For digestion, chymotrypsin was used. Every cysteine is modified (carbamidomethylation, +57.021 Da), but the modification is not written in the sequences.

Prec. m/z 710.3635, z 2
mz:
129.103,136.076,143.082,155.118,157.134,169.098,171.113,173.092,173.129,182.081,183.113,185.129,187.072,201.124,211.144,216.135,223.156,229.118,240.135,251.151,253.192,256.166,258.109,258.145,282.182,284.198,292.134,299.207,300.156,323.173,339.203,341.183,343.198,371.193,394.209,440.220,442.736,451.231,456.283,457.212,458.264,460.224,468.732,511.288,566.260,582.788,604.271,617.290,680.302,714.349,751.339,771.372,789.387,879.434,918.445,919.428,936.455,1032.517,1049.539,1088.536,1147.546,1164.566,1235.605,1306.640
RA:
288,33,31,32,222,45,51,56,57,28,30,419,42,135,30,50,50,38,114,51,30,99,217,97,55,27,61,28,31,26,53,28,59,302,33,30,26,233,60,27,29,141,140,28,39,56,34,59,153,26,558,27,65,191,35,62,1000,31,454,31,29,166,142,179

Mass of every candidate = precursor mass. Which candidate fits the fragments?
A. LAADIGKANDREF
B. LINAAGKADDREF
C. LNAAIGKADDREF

LAADIGKANDREF, labeled A. Count of matched b and y ions: 16 for A, 3 for B and 3 for C.

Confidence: very high
Fragment matches: 936.455 -> y8, 751.339 -> y6, 1049.539 -> y9, 185.129 -> b2, 371.193 -> b4, 451.231 -> y3, 157.134 -> a2, 258.109 -> internal-AAD, 879.434 -> y7, 1306.640 -> y12, 1164.566 -> y10, 680.302 -> y5, 1235.605 -> y11, 468.732 -> y8^2, 201.124 -> internal-DI-CO, 256.166 -> b3, 919.428 -> y8-NH3, 343.198 -> a4, 582.788 -> y10^2, 171.113 -> internal-IG, 187.072 -> internal-AD, 566.260 -> y4, 229.118 -> internal-DI, 918.445 -> y8-H2O, 143.082 -> internal-AA, 1032.517 -> y9-NH3, 300.156 -> internal-ADI, 440.220 -> y7^2, 1147.546 -> y10-NH3, 299.207 -> internal-IGK